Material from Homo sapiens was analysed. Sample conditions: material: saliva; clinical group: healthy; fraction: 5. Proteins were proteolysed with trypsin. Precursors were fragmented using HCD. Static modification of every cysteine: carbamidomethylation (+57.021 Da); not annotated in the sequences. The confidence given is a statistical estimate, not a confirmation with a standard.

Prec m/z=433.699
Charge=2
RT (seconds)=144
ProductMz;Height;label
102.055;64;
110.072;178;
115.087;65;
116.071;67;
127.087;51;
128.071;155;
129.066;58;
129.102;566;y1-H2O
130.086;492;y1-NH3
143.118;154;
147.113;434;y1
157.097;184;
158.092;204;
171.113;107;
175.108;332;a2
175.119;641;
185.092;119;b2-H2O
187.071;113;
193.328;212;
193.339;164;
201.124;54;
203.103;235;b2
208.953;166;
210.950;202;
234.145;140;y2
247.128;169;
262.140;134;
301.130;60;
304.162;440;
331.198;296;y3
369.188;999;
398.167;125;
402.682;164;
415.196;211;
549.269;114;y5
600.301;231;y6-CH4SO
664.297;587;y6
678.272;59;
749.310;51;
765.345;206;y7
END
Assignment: TTDM(ox)APSK
Probability correct: 99%
Modifications: oxidation on M4; Chemical formula: C34H59N9O15S; Calculated monoisotopic mass: 865.3851 Da; Intensity explained: 42%; Source protein: Microtubule-associated protein 4 (MAP4, P27816); Position in protein: 247-254; Species: Homo sapiens